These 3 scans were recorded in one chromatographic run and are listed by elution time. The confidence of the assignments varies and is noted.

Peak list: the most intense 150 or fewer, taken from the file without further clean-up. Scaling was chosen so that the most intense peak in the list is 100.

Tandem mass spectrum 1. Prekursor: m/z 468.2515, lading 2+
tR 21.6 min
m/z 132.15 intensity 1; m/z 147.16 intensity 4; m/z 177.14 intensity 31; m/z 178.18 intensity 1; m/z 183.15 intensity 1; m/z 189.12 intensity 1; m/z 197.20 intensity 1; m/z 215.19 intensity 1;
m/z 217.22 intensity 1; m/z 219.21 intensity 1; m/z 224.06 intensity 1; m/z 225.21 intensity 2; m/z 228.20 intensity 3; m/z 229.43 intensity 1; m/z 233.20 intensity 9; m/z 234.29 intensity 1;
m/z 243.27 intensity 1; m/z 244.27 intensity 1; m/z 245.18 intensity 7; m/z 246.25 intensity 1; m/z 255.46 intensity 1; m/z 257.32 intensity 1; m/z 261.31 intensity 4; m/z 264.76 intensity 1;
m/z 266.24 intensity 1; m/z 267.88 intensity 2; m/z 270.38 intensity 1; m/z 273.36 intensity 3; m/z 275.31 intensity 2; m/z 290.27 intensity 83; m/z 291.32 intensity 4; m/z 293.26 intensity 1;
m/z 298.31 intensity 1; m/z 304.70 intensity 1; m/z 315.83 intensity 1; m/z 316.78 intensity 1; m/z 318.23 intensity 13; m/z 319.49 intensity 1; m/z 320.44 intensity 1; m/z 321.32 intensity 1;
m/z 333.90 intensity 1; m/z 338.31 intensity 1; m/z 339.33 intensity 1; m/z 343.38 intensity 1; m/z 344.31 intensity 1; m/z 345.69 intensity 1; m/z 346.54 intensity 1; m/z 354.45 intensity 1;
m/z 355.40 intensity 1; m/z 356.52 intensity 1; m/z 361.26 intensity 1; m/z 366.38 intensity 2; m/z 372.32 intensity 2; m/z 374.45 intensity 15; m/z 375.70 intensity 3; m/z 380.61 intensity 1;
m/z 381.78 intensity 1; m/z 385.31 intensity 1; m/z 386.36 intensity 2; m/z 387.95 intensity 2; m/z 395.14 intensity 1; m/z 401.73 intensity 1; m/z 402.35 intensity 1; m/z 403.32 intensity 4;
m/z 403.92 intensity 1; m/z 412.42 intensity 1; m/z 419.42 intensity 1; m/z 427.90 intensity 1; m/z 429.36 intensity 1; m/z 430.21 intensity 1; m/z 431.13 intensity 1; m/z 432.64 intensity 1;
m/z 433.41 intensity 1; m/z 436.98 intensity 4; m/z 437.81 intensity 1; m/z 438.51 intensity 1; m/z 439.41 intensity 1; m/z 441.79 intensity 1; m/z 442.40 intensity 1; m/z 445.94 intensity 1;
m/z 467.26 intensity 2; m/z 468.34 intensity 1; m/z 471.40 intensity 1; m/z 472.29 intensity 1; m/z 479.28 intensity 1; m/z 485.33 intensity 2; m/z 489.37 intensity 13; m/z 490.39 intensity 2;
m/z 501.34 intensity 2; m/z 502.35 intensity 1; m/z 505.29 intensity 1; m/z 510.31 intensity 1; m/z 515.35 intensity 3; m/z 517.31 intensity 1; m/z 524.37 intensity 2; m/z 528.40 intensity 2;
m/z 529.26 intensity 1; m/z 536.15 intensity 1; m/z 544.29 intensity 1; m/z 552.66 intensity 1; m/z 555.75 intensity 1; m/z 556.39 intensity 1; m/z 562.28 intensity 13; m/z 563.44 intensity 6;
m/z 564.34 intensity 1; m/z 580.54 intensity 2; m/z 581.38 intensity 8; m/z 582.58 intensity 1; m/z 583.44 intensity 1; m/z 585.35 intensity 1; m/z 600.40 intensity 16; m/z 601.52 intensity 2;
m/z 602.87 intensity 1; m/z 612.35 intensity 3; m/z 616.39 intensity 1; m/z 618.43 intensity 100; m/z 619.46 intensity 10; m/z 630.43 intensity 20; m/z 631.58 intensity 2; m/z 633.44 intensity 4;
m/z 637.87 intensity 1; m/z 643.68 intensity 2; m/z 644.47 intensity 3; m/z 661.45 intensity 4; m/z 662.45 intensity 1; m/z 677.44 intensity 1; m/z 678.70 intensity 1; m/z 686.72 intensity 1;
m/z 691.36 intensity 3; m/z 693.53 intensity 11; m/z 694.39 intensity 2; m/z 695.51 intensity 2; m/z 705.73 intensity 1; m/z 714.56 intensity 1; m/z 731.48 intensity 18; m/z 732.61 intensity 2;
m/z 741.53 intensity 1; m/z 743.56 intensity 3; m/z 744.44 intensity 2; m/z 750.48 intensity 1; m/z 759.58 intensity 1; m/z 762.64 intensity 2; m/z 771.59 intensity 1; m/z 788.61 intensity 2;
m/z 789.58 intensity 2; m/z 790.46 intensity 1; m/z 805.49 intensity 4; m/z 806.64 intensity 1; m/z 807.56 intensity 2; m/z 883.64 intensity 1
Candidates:
- [Carbamidomethyl]-FLEDVKK, probability 0.40
- anything else, probability 0.60
Neutral mass: 934.488 Da
Fragment assignments:
m/z 618.43: y5
m/z 290.27: a2
m/z 177.14: a1
m/z 731.48: y6
m/z 600.40: y5-H2O
m/z 374.45: y3
m/z 562.28: b4
m/z 318.23: b2
m/z 489.37: y4
m/z 619.46: y5 13C
m/z 245.18: y4 2+
m/z 563.44: b4 13C
m/z 633.44: a5
m/z 147.16: y1
m/z 661.45: b5
m/z 732.61: y6 13C
m/z 490.39: y4 13C
m/z 275.31: y2
m/z 601.52: y5-H2O 13C
m/z 662.45: b5 13C

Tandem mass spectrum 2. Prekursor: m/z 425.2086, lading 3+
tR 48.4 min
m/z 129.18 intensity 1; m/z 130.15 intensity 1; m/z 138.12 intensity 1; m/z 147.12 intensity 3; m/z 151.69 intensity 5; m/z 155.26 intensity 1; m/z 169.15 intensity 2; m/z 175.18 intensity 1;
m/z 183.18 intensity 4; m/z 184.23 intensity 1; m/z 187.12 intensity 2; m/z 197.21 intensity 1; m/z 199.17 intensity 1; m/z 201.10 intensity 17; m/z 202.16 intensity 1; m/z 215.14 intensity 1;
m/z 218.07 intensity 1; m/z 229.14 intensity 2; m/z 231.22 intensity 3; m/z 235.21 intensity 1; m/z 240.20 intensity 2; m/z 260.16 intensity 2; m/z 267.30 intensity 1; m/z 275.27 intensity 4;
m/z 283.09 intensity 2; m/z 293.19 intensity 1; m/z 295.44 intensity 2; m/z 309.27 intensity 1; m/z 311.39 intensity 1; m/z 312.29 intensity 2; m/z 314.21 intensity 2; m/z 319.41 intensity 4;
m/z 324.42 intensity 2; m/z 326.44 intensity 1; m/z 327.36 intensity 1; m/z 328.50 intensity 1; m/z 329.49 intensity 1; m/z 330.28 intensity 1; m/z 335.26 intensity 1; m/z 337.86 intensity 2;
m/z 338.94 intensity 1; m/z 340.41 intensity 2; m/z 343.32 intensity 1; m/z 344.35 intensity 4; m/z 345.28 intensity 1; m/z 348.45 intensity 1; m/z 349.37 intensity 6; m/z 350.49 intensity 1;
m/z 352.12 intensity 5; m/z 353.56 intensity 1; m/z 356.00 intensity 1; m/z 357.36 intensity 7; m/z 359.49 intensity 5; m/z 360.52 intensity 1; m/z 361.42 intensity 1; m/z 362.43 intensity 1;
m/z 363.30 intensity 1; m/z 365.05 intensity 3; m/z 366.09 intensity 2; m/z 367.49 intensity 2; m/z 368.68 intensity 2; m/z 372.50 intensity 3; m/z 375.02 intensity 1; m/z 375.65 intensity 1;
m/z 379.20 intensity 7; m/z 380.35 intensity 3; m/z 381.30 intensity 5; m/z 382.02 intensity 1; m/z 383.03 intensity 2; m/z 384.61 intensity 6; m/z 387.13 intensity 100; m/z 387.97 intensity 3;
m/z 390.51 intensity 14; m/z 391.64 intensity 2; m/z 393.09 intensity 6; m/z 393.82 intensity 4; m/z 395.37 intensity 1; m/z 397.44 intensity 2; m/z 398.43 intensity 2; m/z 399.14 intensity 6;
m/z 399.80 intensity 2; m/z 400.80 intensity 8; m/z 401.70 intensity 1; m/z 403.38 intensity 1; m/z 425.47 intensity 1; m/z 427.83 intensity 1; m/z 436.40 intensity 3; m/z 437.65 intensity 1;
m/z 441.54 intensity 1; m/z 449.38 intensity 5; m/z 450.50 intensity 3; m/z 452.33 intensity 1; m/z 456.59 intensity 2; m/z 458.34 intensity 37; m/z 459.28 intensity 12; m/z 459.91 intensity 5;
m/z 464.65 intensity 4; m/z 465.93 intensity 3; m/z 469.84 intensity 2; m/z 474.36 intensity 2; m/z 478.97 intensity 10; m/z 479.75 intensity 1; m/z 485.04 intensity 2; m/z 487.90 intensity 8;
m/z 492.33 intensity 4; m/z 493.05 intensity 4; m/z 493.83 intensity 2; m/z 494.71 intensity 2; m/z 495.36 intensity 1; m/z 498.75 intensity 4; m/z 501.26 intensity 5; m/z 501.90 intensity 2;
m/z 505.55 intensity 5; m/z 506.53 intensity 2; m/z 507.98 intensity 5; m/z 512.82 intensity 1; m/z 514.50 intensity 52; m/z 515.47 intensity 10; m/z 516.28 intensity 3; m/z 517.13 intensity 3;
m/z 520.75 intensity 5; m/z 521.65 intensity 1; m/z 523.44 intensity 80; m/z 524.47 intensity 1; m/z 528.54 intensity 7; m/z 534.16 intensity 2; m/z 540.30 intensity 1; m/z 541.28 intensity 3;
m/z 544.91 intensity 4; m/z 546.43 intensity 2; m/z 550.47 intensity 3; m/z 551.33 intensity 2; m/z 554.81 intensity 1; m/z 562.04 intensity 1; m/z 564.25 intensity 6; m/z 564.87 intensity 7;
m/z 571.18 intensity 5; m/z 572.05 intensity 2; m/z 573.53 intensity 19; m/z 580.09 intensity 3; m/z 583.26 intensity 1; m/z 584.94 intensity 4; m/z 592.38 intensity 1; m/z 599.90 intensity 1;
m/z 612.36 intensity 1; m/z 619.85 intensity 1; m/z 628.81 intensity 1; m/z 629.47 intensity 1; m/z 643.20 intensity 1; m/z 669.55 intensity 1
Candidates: unidentified
Neutral mass: 1272.604 Da

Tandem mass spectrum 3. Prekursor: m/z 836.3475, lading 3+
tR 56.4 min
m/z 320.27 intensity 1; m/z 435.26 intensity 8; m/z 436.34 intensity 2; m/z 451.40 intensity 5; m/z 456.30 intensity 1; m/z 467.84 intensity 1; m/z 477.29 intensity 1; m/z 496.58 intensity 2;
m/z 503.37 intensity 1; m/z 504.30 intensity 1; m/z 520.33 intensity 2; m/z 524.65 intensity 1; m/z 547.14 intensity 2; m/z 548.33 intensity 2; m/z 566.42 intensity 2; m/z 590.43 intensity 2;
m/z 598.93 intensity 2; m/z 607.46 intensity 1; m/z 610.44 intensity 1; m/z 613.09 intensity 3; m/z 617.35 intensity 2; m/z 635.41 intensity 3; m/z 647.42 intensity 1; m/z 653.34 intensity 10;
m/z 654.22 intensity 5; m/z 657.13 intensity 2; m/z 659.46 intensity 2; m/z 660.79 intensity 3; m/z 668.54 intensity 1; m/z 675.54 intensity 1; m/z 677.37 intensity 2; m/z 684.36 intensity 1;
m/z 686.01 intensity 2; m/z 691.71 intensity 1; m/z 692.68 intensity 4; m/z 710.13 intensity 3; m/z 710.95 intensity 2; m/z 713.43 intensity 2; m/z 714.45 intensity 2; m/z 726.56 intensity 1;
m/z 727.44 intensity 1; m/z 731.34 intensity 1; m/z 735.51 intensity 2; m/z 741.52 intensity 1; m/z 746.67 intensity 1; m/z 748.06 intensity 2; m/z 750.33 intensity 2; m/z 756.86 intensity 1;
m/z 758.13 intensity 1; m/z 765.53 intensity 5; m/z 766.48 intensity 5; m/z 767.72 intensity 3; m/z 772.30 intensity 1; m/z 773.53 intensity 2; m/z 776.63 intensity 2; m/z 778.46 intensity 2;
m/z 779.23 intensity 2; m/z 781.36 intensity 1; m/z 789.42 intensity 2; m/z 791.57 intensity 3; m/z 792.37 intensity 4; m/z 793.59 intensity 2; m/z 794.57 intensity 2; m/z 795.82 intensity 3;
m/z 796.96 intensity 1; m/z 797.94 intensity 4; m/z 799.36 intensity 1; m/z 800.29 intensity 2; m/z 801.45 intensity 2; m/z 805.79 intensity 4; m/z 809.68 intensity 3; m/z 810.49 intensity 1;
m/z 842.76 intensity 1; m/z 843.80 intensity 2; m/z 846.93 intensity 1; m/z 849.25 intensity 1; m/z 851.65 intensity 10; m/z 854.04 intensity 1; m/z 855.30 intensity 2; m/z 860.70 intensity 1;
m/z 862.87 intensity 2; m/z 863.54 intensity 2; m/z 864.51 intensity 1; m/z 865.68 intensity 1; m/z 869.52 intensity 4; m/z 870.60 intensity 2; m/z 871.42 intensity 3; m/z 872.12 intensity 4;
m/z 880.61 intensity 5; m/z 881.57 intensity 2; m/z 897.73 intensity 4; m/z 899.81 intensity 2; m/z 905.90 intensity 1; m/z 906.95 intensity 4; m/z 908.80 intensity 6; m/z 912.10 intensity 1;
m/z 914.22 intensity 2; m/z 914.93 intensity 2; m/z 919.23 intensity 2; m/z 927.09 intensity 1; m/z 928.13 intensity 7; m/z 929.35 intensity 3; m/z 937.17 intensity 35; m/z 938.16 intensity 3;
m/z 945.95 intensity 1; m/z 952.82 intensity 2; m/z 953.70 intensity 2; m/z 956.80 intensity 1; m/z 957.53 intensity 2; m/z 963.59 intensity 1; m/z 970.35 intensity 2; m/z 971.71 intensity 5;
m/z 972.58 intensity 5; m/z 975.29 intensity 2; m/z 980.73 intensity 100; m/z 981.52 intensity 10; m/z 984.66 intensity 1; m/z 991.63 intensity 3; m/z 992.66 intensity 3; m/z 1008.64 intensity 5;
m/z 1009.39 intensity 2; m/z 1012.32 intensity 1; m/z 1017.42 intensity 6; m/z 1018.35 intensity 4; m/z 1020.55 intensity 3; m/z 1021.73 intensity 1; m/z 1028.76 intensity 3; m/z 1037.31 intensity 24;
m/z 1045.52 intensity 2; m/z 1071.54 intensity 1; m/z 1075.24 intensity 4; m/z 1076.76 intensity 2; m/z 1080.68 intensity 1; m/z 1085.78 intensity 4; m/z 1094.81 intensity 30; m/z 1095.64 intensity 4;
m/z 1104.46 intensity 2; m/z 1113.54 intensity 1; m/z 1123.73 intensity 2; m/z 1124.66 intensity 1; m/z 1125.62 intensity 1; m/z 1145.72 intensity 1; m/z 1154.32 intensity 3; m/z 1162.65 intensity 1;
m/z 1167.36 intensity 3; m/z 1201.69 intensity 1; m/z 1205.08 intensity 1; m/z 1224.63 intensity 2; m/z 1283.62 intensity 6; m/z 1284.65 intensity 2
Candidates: unidentified
Neutral mass: 2506.021 Da

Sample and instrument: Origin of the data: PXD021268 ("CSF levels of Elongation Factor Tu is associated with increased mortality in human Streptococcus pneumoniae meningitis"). organism=Homo sapiens. The digesting enzyme was trypsin. Fragmentation by CID; spectra measured on LTQ Orbitrap. The fragment scans are low resolution (about ±0.5 m/z).